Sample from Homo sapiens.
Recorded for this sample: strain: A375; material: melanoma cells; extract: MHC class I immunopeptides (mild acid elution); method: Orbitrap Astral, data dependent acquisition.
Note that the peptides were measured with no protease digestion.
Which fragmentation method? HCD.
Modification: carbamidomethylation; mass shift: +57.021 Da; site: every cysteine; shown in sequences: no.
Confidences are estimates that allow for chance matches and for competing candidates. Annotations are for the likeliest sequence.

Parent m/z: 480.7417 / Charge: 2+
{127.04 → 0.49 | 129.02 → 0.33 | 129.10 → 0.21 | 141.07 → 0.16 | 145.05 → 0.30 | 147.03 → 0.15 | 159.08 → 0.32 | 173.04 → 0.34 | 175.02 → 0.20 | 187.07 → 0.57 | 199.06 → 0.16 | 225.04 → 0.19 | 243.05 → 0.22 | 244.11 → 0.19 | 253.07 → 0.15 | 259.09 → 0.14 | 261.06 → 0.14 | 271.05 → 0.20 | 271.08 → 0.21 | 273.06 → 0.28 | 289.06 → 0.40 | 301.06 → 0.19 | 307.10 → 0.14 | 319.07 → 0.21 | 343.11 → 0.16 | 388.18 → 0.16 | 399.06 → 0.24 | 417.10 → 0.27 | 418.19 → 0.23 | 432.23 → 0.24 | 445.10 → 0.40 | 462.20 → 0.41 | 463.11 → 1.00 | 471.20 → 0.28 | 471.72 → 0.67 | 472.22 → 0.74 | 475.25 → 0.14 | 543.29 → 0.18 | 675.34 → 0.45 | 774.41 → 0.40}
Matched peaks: {"y4": 418.19, "y6": 675.34, "y7": 774.41, "b2": 187.07, "b5": 543.29, "a2": 159.08}
Assignment: GEVTRPTNS - 90%
Mods: none
Monoisotopic mass: 959.4672 Da
Error: +1.7 ppm
Intensity explained: 18%
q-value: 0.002
From protein: Small ribosomal subunit protein mS33 (MRPS33, Q9Y291)
Residues: 20-28
Protein's organism: Homo sapiens
Measured neutral mass: 959.469 Da